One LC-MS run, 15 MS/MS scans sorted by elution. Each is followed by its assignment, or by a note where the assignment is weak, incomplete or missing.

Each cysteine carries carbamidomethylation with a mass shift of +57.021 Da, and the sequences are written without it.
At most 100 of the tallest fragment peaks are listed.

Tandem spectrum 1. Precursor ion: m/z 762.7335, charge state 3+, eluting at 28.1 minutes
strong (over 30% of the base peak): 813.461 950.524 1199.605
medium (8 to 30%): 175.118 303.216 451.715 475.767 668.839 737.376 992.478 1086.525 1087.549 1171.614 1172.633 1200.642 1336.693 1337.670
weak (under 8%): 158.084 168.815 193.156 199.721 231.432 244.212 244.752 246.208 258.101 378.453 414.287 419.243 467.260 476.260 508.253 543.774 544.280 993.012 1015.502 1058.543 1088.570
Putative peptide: RDQNYPGAIAIHHPNVAEKR (prob. 90%)
Modified residues: none
Calculated mass: 2285.1777 Da
Explained peaks:
y1 175.118
y2 303.216
b8²⁺ 451.715
y8-NH3²⁺ 467.260
y8²⁺ 475.767
b9²⁺ 508.253
b10²⁺ 543.774
b10²⁺ 13C 544.280
b12²⁺ 668.839
b13²⁺ 737.376
y7 813.461
y8 950.524
b18²⁺ 992.478
b9 1015.502
a10 1058.543
b10 1086.525
b11 1199.605
y10 1200.642
b12 1336.693

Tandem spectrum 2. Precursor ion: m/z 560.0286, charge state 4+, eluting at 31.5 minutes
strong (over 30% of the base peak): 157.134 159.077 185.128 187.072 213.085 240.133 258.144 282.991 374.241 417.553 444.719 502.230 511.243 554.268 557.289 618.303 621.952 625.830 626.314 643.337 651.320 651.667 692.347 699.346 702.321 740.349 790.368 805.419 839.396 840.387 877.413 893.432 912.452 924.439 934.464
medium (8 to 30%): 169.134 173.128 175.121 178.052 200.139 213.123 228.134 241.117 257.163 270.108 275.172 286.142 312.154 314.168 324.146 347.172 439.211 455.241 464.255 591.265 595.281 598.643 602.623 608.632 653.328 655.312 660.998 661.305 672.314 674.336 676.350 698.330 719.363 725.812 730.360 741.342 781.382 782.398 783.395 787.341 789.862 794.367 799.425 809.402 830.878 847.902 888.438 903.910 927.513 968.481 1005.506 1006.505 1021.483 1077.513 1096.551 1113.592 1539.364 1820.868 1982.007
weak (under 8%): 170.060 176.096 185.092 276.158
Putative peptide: DAVKEEDSLHWQRPGDVQK (prob. 99%)
Modified residues: none
Calculated mass: 2236.0873 Da
Explained peaks:
a2 159.077
b2 187.072
y2-H2O 257.163
a3 258.144
int(PGD) 270.108
y2 275.172
b3 286.142
y3 374.241
y10³⁺ 417.553
y11³⁺ 455.241
y8²⁺ 464.255
y9²⁺ 557.289
y15³⁺ 608.632
b16³⁺ 621.952
y10²⁺ 625.830
y6-NH3 626.314
y6 643.337
y16³⁺ 651.320
b6 672.314
y13²⁺ 783.395
b7 787.341
y14-NH3²⁺ 839.396
y14²⁺ 847.902
y15-NH3²⁺ 903.910
y15²⁺ 912.452
y8 927.513
y9-NH3 1096.551
y9 1113.592

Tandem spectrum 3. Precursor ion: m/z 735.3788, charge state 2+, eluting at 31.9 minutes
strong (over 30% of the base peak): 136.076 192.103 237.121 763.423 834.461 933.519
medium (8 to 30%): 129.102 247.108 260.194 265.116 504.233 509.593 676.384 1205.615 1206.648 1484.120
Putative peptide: YTGSQVASTSEVLK (prob. 90%)
Modified residues: none
Calculated mass: 1468.7409 Da
Explained peaks:
y1-H2O 129.102
Y immonium 136.076
a2 237.121
b2-H2O 247.108
y2 260.194
b2 265.116
y6 676.384
y7 763.423
y8 834.461
y9 933.519
y12 1205.615

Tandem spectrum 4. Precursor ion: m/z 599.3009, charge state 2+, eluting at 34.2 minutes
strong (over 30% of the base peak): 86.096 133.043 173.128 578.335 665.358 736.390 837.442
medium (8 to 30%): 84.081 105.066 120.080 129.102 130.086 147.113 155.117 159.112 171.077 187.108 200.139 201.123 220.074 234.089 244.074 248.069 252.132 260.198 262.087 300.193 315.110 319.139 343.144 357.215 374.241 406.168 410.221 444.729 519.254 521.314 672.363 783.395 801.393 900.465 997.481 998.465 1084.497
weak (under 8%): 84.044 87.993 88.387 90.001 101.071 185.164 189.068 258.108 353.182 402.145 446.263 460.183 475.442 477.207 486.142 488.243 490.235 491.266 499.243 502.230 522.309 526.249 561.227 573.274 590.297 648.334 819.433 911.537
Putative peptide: LSCTASGFNIK (prob. 99%)
Modified residues: only the fixed ones
Calculated mass: 1196.5860 Da
Explained peaks:
K-NH3 immonium 84.081
L/I immonium 86.096
F immonium 120.080
y1-H2O 129.102
y1-NH3 130.086
C(cam) immonium 133.043
y1 147.113
a2 173.128
b2 201.123
int(SC-CO) 220.074
int(CT-H2O) 244.074
int(SC) 248.069
y2 260.198
int(CT) 262.087
int(GFN) 319.139
b3-H2O 343.144
y3-NH3 357.215
y3 374.241
y8-H2O²⁺ 410.221
y9-H2O²⁺ 490.235
y9²⁺ 499.243
y4 521.314
y5 578.335
precursor-H2O²⁺ 590.297
y6-NH3 648.334
y6 665.358
y7 736.390
y8-H2O 819.433
y8 837.442
y9 997.481
y10 1084.497

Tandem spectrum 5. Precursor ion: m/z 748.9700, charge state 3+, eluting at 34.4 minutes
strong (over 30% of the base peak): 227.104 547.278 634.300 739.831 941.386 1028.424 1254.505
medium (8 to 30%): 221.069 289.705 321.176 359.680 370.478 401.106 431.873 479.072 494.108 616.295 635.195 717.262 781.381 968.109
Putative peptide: EECSEVQEPESCFSPESSK (prob. 90%)
Modified residues: only the fixed ones
Calculated mass: 2243.8835 Da
Explained peaks:
y3 321.176
b3-H2O 401.106
y5 547.278
y6-H2O 616.295
y6 634.300
b5 635.195
y7 781.381
y8 941.386
y9 1028.424

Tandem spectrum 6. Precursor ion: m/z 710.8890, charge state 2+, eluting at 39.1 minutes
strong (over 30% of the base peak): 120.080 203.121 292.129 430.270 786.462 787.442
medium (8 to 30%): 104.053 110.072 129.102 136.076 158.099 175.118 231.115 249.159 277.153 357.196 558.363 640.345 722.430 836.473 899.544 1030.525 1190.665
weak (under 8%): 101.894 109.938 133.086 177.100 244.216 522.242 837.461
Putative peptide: MVSGFIPMKPSVK (prob. 90%)
Modified residues: none
Calculated mass: 1419.7618 Da
Explained peaks:
M immonium 104.053
F immonium 120.080
y1-H2O 129.102
a2 203.121
b2 231.115
int(SGF) 292.129
int(PMK) 357.196
y4 430.270
b5 522.242
y5 558.363
y7 786.462
y8 899.544
y11 1190.665

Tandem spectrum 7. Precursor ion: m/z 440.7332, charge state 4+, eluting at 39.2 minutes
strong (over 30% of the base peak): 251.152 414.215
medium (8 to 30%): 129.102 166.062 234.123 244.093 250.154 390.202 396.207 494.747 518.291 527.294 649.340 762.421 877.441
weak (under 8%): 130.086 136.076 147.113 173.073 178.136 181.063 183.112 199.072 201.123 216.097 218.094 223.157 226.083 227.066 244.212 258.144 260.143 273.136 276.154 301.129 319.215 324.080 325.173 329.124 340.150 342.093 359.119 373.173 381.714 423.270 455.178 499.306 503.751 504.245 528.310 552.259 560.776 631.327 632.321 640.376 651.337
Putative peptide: IHYLLNEDIMKNEK (prob. 99%)
Modified residues: none
Calculated mass: 1758.8975 Da
Explained peaks:
y1-H2O 129.102
y1-NH3 130.086
Y immonium 136.076
y1 147.113
int(NE-CO) 216.097
a2 223.157
int(NE-H2O) 226.083
int(NE) 244.093
b2 251.152
y2-H2O 258.144
int(MK) 260.143
int(HY-CO) 273.136
y2 276.154
int(HY) 301.129
y5²⁺ 325.173
int(NED) 359.119
y3-NH3 373.173
y6²⁺ 381.714
y3 390.202
b3-H2O 396.207
b3 414.215
y8-H2O²⁺ 494.747
a4 499.306
y8²⁺ 503.751
y4 518.291
b4 527.294
y9-NH3²⁺ 552.259
y9²⁺ 560.776
y5-H2O 631.327
b5 640.376
y5 649.340
y6 762.421
y7 877.441

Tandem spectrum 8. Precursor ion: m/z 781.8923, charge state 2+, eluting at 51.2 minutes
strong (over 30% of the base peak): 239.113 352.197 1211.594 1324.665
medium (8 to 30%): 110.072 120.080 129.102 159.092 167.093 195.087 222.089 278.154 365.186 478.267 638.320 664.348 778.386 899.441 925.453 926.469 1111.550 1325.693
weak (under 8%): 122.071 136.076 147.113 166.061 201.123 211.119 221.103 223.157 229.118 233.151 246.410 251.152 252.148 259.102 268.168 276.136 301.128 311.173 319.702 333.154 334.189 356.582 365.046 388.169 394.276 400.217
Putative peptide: THITNAFNWLSMK (prob. 99%)
Modified residues: none
Calculated mass: 1561.7711 Da
Explained peaks:
H immonium 110.072
F immonium 120.080
y1-H2O 129.102
y1 147.113
W immonium 159.092
int(LS) 201.123
a2 211.119
b2-H2O 221.103
int(HI-CO) 223.157
b2 239.113
int(HI) 251.152
y2 278.154
int(NW) 301.128
int(NAF) 333.154
b3-H2O 334.189
b3 352.197
y3 365.186
int(ITNA) 400.217
y4 478.267
b6 638.320
y5 664.348
y6 778.386
b8 899.441
y7 925.453
y10 1211.594
y11 1324.665

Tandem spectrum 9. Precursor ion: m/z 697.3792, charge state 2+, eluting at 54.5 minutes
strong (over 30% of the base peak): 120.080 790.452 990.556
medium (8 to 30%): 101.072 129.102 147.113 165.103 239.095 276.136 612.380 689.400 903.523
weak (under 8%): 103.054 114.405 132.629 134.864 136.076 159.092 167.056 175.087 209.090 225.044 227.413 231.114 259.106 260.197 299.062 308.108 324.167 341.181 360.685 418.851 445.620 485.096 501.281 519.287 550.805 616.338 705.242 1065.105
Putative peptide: GAFQSLTGLQMLK (prob. 99%)
Modified residues: none
Calculated mass: 1392.7435 Da
Explained peaks:
a2 101.072
F immonium 120.080
y1-H2O 129.102
y1 147.113
y2 260.197
b3 276.136
y4 519.287
y10-H2O²⁺ 550.805
y6 689.400
y7 790.452
y8 903.523
y9 990.556

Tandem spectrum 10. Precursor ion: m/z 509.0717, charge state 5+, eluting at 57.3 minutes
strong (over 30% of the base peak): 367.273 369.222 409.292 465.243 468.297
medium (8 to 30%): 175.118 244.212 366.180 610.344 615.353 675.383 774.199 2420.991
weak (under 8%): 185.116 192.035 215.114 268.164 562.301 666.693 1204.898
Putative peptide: DLHVPIPAVAEM[Oxidation]NPNVNVFVPPR (prob. 90%)
Modified residues: oxidation on M12
Calculated mass: 2540.3210 Da
Explained peaks:
y1 175.118
y3²⁺ 185.116
int(PAV) 268.164
b3 366.180
y3 369.222
b4 465.243
y4 468.297
b5 562.301
y5 615.353
b6 675.383

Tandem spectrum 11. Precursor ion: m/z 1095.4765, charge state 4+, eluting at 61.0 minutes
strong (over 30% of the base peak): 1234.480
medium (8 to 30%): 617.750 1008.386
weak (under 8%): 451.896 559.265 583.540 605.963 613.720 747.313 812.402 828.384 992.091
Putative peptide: KCDPVEVELEDQVVTATQSNICNEDDGVPETCYMYDR (prob. 60%); or something unlisted (prob. 40%)
Explained peaks:
y9²⁺ 617.750
y5 747.313
b7 828.384
y7 1008.386
y9 1234.480

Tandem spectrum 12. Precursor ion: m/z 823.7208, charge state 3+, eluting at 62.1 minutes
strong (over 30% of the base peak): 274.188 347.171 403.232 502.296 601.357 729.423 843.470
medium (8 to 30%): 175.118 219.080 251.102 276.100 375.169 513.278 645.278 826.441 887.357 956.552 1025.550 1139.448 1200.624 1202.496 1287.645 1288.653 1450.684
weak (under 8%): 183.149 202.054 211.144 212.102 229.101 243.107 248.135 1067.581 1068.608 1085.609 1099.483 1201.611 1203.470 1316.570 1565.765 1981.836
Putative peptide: AM[Oxidation]GVPMMGLDYSDEINQVVEVR (prob. 99%)
Modified residues: oxidation on M2
Calculated mass: 2468.1386 Da
Explained peaks:
y1 175.118
b3-CH4SO 212.102
b2 219.080
int(PM) 229.101
int(NQ) 243.107
int(YS) 251.102
y2 274.188
b3 276.100
b4 375.169
y3 403.232
y4 502.296
y5 601.357
y6 729.423
y7-NH3 826.441
y7 843.470
y8 956.552
y9-H2O 1067.581
y9 1085.609
y10 1200.624
y11 1287.645
y11 13C 1288.653
y13 1565.765

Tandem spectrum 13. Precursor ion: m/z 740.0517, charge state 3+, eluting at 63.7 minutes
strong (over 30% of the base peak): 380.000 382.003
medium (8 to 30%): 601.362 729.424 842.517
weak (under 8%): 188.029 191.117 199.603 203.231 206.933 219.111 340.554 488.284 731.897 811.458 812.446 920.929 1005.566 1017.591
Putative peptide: FAFSLETSASTAYLQINNLK (prob. 90%)
Modified residues: none
Calculated mass: 2217.1317 Da
Explained peaks:
a2 191.117
b2 219.111
y4 488.284
y5 601.362
y6 729.424
y7 842.517
y8 1005.566

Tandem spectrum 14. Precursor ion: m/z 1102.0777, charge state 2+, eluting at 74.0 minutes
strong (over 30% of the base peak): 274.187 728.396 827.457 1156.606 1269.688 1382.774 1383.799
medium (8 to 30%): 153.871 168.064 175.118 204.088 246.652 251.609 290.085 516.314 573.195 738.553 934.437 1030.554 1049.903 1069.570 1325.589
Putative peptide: LSSGDDFVLLSLEVPLEDVR (prob. 90%)
Modified residues: none
Calculated mass: 2202.1420 Da
Explained peaks:
y1 175.118
y2 274.187
y6 728.396
y7 827.457
b9 934.437
y9 1069.570
y10 1156.606
y11 1269.688
y12 1382.774

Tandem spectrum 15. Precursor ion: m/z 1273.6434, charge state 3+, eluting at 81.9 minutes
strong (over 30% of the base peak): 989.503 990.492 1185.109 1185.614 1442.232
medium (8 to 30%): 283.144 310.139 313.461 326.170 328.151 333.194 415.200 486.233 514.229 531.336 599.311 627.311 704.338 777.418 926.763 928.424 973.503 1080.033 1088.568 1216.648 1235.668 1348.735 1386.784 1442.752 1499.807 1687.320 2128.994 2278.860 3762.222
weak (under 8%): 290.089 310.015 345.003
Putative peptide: YFPETWIWDLVPLDVSGDGELAVKVPDTITEWK (prob. 90%)
Modified residues: none
Calculated mass: 3817.9131 Da
Explained peaks:
a2 283.144
int(PET-H2O) 310.139
int(PLD) 326.170
int(PET) 328.151
y2 333.194
int(IWD) 415.200
int(PETW) 514.229
y6 777.418
y8 989.503
y20²⁺ 1080.033
y9 1088.568
y22²⁺ 1185.109
y22²⁺ 13C 1185.614
y10 1216.648
y12 1386.784

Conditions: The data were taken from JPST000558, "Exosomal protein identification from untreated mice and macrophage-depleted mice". Sample organism: Mus musculus. The study asks which proteins on plasma-derived exosomes may relate to exosome clearance, which is delayed in mice lacking macrophages. Exosomes from the plasma of macrophage-depleted mice and of untreated control mice were compared by proteomics, with three samples per group. Recorded for this sample: material: plasma-derived exosomes; treatment: untreated. Peptides were produced with trypsin as the protease. Data acquired on Q Exactive.